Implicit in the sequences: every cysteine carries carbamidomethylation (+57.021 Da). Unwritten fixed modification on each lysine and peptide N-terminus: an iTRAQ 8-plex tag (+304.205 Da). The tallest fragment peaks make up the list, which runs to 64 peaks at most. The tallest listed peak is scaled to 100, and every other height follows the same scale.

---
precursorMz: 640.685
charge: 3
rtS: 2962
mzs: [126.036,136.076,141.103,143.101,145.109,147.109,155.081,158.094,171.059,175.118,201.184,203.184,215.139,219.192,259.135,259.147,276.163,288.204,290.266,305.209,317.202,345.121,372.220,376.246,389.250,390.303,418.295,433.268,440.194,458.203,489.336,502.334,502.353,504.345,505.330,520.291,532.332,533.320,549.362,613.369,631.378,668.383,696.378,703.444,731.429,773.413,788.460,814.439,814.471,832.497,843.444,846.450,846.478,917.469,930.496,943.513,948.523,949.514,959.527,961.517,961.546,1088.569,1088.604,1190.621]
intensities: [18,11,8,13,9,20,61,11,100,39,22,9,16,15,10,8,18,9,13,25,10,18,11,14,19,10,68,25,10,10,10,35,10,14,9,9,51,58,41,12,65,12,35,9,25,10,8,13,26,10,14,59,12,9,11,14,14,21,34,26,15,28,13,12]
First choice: ALNENLQDTVETIR
Certainty: likely
Observed mass: 1919.033 Da
Marked peaks:
* 158.094 = y1-NH3
* 175.118 = y1
* 288.204 = y2
* 305.209 = whole tag
* 372.220 = y3-NH3
* 376.246 = b1
* 389.250 = y3
* 489.336 = b2
* 846.450 = b5
* 959.527 = b6

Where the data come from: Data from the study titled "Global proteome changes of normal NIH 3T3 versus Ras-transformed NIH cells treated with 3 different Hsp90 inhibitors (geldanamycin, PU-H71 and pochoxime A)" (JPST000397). Derived from Mus musculus. Conditions of this sample: material: cultured fibroblast cells; time: 24 h treatment; medium: DMEM with 10% fetal bovine serum; mixed in run: normal NIH-3T3 and Ras-transformed NIH-3T3 cells treated with vehicle (DMSO), geldanamycin, PU-H71 or pochoxime A. For digestion, trypsin was used. The mass spectrometer used for acquisition was TripleTOF 5600.